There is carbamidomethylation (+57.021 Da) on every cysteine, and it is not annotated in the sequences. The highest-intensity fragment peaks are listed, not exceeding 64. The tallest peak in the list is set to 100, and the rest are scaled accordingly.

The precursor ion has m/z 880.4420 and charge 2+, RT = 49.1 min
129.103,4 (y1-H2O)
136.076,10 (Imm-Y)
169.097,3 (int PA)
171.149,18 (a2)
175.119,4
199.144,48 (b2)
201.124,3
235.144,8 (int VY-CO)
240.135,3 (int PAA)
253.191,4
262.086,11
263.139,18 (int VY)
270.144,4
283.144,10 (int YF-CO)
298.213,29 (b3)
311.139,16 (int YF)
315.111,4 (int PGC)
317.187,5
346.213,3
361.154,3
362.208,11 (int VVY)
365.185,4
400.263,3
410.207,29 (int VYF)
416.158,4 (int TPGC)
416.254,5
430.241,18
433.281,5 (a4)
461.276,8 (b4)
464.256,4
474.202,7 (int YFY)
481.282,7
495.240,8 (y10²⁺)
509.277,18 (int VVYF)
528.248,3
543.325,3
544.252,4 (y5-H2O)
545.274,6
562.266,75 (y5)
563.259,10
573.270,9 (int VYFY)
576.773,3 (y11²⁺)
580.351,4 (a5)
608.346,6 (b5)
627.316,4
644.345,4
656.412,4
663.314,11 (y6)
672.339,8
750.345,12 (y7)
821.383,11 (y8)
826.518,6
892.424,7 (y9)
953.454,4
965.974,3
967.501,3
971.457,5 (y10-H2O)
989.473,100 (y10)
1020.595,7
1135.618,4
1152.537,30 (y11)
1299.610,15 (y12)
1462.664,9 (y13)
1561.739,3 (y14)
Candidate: VVVYFYPAASTPGCTK
Reliability: high, 99%
Alternative assignments: n/a
Elemental formula: C82H122N18O23S
Theoretical neutral mass: 1758.8651 Da
Matched intensity: 79%
Bonds covered: 10 of 15
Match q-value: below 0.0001
Source protein: thioredoxin-dependent peroxiredoxin (FRAAL1523, Q0RQJ5)
Protein positions: 39-54
Taxon: Frankia alni
Precursor neutral mass: 1758.869 Da
Residues the ladder does not order: P12-K16
Looks chimeric with: TCVEAFMNSGKDYDGHGLLIPTGR (3+, m/z 880.08): y1 175.12, b2 262.09, b3 361.15, y4 430.24, y5 543.33, y6 656.41, y8 826.52, y10 1020.60, y11 1135.62

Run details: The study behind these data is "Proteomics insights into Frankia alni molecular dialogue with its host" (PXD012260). The origin of the sample is Frankia alni ACN14a. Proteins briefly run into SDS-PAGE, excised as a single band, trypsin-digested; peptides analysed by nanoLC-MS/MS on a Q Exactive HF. Conditions of this sample: strain: ACN14a. Proteolysis: trypsin.